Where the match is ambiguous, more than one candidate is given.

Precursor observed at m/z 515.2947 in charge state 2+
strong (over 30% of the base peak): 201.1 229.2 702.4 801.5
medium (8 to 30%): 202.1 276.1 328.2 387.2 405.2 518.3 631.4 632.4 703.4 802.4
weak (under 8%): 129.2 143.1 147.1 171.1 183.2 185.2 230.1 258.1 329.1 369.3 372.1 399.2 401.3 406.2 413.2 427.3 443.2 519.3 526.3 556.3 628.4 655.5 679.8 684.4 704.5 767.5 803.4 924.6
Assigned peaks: a2 at 201.1; y6 at 702.4; b2 at 229.2; y7 at 801.5; y6 isotope at 703.4; y7 isotope at 802.4; y4 at 518.3; y5 at 631.4; b3 at 328.2; y2 at 276.1; y3-H2O at 387.2; y3 at 405.2; y5 isotope at 632.4; b4 at 399.2; y2-H2O at 258.1; y4 isotope at 519.3; y1-H2O at 129.2; y1 at 147.1; y3 isotope at 406.2; y7^2 at 401.3; y6-H2O at 684.4
Proposed peptide: DLVAILEEK (firm, 99%)
Modified residues: none; Monoisotopic mass: 1028.5754 Da; Precursor error: -0.5 ppm; Bond coverage: 7 of 8; Taxon: Mus musculus; Order not shown by the fragments: D1-L2

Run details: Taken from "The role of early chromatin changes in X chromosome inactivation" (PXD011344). This sample is of Mus musculus origin. The enzyme used for digestion was trypsin. Fragmentation by HCD; spectra measured on Orbitrap Fusion. Fragment masses are of low resolution, good to about 0.5 m/z.